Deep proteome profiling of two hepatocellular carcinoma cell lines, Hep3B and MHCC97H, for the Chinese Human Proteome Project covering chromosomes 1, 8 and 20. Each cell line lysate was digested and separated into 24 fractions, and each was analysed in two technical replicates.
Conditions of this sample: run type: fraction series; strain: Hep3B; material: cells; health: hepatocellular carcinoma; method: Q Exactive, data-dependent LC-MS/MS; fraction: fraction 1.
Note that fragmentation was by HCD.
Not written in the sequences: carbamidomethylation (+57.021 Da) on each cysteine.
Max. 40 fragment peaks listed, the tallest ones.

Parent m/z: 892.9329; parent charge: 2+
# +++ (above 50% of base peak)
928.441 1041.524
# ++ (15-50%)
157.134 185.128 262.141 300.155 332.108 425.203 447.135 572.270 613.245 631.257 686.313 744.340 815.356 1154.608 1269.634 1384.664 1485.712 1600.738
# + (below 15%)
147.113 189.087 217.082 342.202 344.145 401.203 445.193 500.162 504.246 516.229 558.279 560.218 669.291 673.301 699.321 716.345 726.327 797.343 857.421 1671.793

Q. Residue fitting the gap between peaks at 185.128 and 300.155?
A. That is a gap of 115.027, so it matches aspartate (D) (residue mass 115.027).

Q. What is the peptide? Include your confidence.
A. LADTDDLILENFYDK
Est. probability: 0.99

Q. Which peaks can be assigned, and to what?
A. 147.113: y1+, 157.134: a2+, 185.128: b2+, 189.087: int(DT-CO), 217.082: int(DT), 262.141: y2+, 300.155: b3+, 332.108: int(DTD), 342.202: int(DLI), 344.145: int(DDL), 401.203: b4+, 425.203: y3+, 445.193: int(TDDL), 447.135: int(DTDD), 504.246: int(LENF), 516.229: b5+, 572.270: y4+, 613.245: b6-H2O+, 631.257: b6+, 669.291: y5-NH3+, 686.313: y5+, 716.345: a7+, 726.327: b7-H2O+, 744.340: b7+, 797.343: y6-H2O+, 815.356: y6+, 857.421: b8+, 928.441: y7+, 1041.524: y8+, 1154.608: y9+, 1269.634: y10+, 1384.664: y11+, 1485.712: y12+, 1600.738: y13+

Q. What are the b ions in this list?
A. b2, b3, b4, b5, b6, b7 and b8.

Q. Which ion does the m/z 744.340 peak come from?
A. Ion: b7+. m/z: 744.340. Corresponds to the first 7 residues (LADTDDL), charge 1+.